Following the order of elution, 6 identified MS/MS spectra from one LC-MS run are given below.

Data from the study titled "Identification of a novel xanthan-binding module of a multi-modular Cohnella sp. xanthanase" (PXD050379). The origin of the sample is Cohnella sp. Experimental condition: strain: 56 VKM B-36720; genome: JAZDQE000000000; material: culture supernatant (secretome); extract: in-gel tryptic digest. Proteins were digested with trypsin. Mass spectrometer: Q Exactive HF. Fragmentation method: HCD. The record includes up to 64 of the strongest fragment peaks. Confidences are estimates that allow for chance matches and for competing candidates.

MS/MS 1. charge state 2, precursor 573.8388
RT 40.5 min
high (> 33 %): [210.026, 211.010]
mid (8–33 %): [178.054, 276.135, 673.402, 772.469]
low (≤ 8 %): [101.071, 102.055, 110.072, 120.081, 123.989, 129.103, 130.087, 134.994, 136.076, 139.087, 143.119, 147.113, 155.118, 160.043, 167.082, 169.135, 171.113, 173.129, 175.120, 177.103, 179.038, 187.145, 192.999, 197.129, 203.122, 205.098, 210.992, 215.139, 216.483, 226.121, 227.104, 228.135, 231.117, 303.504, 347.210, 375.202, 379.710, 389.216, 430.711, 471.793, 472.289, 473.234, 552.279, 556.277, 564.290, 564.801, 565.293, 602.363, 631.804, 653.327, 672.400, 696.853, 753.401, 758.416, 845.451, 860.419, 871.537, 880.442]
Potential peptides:
1) GFAVVAGEIRK | 0.99
Measured neutral mass: 1145.663 Da
Annotated peaks:
  102.055 imm. E
  120.081 imm. F
  129.103 y1-H2O+
  130.087 y1-NH3+
  147.113 y1+
  177.103 a2+
  205.098 b2+
  276.135 b3+
  347.210 a4+
  375.202 b4+
  471.793 y9++
  602.363 y5+
  673.402 y6+
  772.469 y7+
  871.537 y8+

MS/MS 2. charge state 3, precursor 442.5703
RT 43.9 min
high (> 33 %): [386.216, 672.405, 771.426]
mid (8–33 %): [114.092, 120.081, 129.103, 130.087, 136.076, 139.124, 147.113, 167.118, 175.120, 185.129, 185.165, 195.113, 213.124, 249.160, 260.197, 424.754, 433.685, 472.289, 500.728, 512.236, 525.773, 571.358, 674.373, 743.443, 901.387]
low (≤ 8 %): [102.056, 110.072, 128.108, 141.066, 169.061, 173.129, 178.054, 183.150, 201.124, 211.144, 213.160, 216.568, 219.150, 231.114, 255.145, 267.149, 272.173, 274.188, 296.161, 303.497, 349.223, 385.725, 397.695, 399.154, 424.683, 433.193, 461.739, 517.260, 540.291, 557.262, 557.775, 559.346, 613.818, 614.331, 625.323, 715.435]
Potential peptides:
1) VLIVDDHEMVR | 0.85
2) VLLVDDHEMVR | 0.05
These differ only by I and L, which have the same mass.
Measured neutral mass: 1324.689 Da
Annotated peaks (best match):
  102.056 imm. E
  110.072 imm. H
  175.120 y1+
  185.165 a2+
  213.160 b2+
  274.188 y2+
  500.728 y8++
  557.262 y9++
  613.818 y10++
  901.387 y7+

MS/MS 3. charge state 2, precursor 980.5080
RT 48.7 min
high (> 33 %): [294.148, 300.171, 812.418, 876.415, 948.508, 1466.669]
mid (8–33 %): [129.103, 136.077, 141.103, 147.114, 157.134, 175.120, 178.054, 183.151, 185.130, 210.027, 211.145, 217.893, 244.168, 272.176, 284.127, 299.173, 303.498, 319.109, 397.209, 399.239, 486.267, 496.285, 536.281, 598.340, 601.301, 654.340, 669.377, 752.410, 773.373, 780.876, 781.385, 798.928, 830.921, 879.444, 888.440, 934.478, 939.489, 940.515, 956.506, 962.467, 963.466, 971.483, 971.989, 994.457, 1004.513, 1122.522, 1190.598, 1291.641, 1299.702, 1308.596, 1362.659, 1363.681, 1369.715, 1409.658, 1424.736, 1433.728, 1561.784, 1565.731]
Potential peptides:
1) IWVQAATWKPGADIEM[Oxidation]K | 0.99
Protein match: ABC transporter substrate-binding protein (KB449_19570, A0ABT6TMN1)
Measured neutral mass: 1959.001 Da
Annotated peaks:
  129.103 y1-H2O+
  147.114 y1+
  272.176 a2+
  294.148 y2+
  299.173 int(VQA)
  300.171 b2+
  399.239 b3+
  536.281 y4+
  598.340 b5+
  669.377 b6+
  752.410 b7-H2O+
  781.385 y14++
  798.928 y15-CH4SO++
  812.418 y8-CH4SO+
  830.921 y15++
  876.415 y8+
  939.489 b8-NH3+
  940.515 y9-CH4SO+
  948.508 parent-CH4SO++
  956.506 b8+
  971.483 parent-H2O++
  971.989 parent-NH3++
  1004.513 y9+
  1190.598 y10+
  1291.641 y11+
  1362.659 y12+
  1369.715 y13-CH4SO+
  1424.736 b13+
  1433.728 y13+
  1561.784 y14+

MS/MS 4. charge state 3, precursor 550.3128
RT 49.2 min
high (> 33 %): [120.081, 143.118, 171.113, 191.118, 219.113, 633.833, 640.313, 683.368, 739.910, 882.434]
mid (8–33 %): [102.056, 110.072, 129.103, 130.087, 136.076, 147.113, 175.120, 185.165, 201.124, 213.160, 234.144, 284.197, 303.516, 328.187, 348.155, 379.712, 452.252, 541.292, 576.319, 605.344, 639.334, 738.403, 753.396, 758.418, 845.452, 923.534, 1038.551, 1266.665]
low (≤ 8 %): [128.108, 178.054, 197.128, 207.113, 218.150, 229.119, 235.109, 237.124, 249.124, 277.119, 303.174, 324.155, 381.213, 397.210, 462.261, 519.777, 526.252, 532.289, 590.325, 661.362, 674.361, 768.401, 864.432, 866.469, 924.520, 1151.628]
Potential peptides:
1) AVLVDIDGKVIEYSK | 0.99
Measured neutral mass: 1647.917 Da
Annotated peaks:
  102.056 imm. E
  129.103 y1-H2O+
  130.087 y1-NH3+
  136.076 imm. Y
  143.118 a2+
  147.113 y1+
  171.113 b2+
  185.165 int(VL-CO)
  201.124 int(DI-CO)
  213.160 int(VL)
  229.119 int(DI)
  234.144 y2+
  284.197 b3+
  328.187 int(LVD)
  397.210 y3+
  462.261 y8++
  519.777 y9++
  526.252 y4+
  576.319 y10++
  633.833 y11++
  639.334 y5+
  674.361 y12-H2O++
  683.368 y12++
  738.403 y6+
  739.910 y13++
  1038.551 y9+
  1151.628 y10+
  1266.665 y11+
Likely co-fragmented peptide: AFEIGMAYAK (2+, m/z 550.78): y2+ 218.150, b2+ 219.113, b3+ 348.155, y3+ 381.213, y4+ 452.252, y6+ 640.313, y7+ 753.396

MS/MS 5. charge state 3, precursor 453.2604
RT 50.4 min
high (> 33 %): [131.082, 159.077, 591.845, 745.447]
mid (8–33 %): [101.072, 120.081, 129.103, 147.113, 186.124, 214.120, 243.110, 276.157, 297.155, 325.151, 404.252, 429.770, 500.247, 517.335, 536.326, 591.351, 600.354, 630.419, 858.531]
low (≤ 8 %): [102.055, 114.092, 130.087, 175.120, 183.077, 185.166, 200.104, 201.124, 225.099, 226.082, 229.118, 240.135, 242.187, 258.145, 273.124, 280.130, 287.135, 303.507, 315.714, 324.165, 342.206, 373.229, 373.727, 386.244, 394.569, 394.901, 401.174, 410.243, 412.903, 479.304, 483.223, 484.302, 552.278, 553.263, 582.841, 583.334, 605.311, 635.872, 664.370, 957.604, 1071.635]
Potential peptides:
1) SAQNVLDLIKEK | 0.99
Protein match: Glutamine synthetase (glnA, A0ABT6TCY0)
Measured neutral mass: 1356.759 Da
Annotated peaks:
  101.072 imm. Q
  102.055 imm. E
  129.103 y1-H2O+
  130.087 y1-NH3+
  131.082 a2+
  147.113 y1+
  159.077 b2+
  186.124 int(NV-CO)
  200.104 int(AQ)
  201.124 int(LD-CO)
  214.120 int(NV)
  229.118 int(LD)
  242.187 int(IK)
  243.110 int(QN)
  258.145 y2-H2O+
  276.157 y2+
  287.135 b3+
  315.714 y5++
  342.206 int(LDL)
  373.229 y6++
  386.244 y3-H2O+
  401.174 b4+
  404.252 y3+
  429.770 y7++
  479.304 y8++
  483.223 b5-NH3+
  500.247 b5+
  517.335 y4+
  536.326 y9++
  591.351 y10-H2O++
  591.845 y10-NH3++
  600.354 y10++
  630.419 y5+
  635.872 y11++
  745.447 y6+
  858.531 y7+
  957.604 y8+
  1071.635 y9+

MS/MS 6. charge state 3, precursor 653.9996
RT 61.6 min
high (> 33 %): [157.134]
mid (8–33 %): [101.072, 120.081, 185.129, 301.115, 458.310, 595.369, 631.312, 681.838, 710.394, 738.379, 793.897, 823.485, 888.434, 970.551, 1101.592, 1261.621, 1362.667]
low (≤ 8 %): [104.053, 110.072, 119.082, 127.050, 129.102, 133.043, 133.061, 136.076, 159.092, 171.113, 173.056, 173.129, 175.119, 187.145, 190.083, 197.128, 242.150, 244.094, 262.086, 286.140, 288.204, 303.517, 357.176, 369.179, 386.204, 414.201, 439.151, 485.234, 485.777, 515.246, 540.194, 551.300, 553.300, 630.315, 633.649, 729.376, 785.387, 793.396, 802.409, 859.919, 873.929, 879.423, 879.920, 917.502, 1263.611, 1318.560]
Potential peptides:
1) AIGDQLTC[Carbamidomethyl]MFIDHGLLR | 0.99
Measured neutral mass: 1958.977 Da
Annotated peaks:
  101.072 imm. Q
  104.053 imm. M
  110.072 imm. H
  120.081 imm. F
  133.043 imm. C(cam)
  157.134 a2+
  171.113 int(IG)
  173.056 int(GD)
  175.119 y1+
  185.129 b2+
  242.150 b3+
  244.094 int(DQ)
  262.086 int(TC[Carbamidomethyl])
  286.140 int(IGD)
  288.204 y2+
  301.115 int(GDQ)
  357.176 b4+
  414.201 int(IGDQ)
  439.151 int(C[Carbamidomethyl]MF)
  458.310 y4+
  485.234 b5+
  485.777 y8++
  540.194 int(TC[Carbamidomethyl]MF)
  551.300 y9++
  595.369 y5+
  631.312 y10++
  681.838 y11++
  710.394 y6+
  729.376 y12-H2O++
  738.379 y12++
  793.396 y13-H2O++
  793.897 y13-NH3++
  802.409 y13++
  823.485 y7+
  859.919 y14++
  879.423 y15-H2O++
  879.920 y15-NH3++
  888.434 y15++
  970.551 y8+
  1101.592 y9+
  1261.621 y10+
  1362.667 y11+